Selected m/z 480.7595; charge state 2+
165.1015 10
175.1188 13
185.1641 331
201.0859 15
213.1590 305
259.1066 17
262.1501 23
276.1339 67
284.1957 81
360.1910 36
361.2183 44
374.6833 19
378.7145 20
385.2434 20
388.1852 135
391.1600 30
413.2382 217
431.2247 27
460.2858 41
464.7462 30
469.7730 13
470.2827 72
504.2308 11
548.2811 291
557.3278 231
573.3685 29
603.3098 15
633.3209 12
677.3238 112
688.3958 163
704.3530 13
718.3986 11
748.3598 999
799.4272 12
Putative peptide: VIAEPFER
Reliability: almost certain
Mods: none
Calculated mass: 959.5076 Da
Mass error: -3.3 ppm
Matched intensity: 70%
Backbone bonds with an ion: 5 of 7
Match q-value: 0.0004
Precursor neutral mass: 959.504 Da
Order taken from the database: P5-E7
Identified fragments: 175.12 y1, 185.16 a2, 201.09 AE internal, 213.16 b2, 284.20 b3, 374.68 y6^2, 385.24 a4, 413.24 b4, 431.22 y7^2, 548.28 y4, 677.32 y5, 748.36 y6

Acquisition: Digested with trypsin. The mass spectrometer used was LTQ Orbitrap Velos, with CID as the fragmentation method.